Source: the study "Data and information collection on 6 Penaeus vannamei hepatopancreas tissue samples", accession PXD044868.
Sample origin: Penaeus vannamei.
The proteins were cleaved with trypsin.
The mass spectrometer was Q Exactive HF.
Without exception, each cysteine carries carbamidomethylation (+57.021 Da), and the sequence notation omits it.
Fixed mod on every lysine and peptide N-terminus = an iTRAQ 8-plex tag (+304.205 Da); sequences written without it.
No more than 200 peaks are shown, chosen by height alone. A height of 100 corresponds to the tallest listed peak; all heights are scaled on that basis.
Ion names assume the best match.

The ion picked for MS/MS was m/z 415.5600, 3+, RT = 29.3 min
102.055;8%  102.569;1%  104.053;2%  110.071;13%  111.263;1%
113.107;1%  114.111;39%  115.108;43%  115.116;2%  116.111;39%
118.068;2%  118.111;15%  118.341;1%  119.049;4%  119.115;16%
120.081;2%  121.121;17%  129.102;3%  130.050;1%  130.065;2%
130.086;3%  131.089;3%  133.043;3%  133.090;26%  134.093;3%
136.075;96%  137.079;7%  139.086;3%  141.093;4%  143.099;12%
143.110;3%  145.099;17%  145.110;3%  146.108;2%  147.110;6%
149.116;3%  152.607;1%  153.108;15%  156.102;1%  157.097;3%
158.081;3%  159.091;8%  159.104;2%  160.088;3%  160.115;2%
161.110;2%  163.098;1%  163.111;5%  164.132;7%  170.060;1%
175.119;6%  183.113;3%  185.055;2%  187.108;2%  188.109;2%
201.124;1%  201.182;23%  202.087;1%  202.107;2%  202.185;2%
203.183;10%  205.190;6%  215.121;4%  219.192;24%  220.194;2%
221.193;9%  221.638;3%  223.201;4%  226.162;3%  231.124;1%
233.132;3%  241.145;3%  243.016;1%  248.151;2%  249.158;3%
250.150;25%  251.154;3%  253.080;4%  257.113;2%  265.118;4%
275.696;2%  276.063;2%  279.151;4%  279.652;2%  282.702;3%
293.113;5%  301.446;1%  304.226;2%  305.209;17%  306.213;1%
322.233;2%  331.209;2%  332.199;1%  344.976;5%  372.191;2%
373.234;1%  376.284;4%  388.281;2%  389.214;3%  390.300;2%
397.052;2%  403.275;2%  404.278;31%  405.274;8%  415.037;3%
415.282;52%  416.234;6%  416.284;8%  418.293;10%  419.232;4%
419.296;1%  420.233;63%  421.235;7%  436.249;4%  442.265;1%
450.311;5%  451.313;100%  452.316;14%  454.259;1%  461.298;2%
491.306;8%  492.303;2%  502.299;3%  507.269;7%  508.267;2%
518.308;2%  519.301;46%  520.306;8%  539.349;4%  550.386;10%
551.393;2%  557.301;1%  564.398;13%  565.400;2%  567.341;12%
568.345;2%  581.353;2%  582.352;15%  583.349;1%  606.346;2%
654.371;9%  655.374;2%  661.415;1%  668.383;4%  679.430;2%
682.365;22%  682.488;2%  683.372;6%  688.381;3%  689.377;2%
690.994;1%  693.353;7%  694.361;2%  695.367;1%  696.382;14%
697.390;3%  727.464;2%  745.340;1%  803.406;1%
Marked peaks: 175.119 (y1 +R), 389.214 (y3 +VD), 502.299 (y4 +I), 688.381 (y5 +W), 803.406 (y6 +D), 442.265 (b1 +H), 221.638 (b1^2), 557.301 (b2 +D), 279.151 (b2^2), 372.191 (b3^2 +W), 110.071 (imm H), 159.091 (imm W), 113.107 (reporter ion), 114.111 (reporter ion), 115.108 (reporter ion), 115.116 (reporter ion), 116.111 (reporter ion), 118.111 (reporter ion), 119.115 (reporter ion), 121.121 (reporter ion), 279.652 (b2^2+i)
Interpretation: HDWIVDR
Confidence: 0.90
Formula: C49[13C]7H85N16[15N]O15 | Precursor mass error: -2.8 ppm | Explained intensity: 18% | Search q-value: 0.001 | Order not fixed by the main ion series: V5-D6